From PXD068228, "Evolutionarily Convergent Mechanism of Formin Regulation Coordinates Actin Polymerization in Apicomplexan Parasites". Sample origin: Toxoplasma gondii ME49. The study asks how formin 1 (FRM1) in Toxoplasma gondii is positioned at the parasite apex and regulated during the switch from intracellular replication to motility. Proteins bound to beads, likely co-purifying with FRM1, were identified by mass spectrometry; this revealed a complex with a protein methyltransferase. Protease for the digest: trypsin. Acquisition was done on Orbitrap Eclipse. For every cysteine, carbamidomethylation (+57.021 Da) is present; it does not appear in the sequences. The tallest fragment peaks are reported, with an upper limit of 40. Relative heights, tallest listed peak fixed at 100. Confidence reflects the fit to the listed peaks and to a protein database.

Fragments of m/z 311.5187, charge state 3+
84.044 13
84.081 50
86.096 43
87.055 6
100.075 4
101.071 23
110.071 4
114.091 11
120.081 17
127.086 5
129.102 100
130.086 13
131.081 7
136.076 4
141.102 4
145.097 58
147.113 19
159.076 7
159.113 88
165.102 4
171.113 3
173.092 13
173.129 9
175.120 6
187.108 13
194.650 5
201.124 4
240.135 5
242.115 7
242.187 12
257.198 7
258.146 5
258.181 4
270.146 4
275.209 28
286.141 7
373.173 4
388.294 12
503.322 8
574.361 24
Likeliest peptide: TASVADIKK
Assignment confidence: 0.99
Formula: C40H73N11O14
Precursor mass error: +0.5 ppm
Explained intensity: 62%
Bonds covered: 6 of 8
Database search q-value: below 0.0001
Source protein: DnaJ family chaperone, putative (TGME49_311240, A0A125YKU4)
Organism: Toxoplasma gondii
Precursor neutral mass: 931.534 Da
Peak labels:
imm(K-NH3) 84.081
imm(L/I) 86.096
y_1-H2O 129.102
y_1-NH3 130.086
a_2 145.097
y_1 147.113
b_2 173.092
y_3 2+ 194.650
ASV-H2O internal 240.135
b_3-H2O 242.115
y_2-H2O 257.198
ASV internal 258.146
y_2-NH3 258.181
y_2 275.209
VAD internal 286.141
SVAD internal 373.173
y_3 388.294
y_4 503.322
y_5 574.361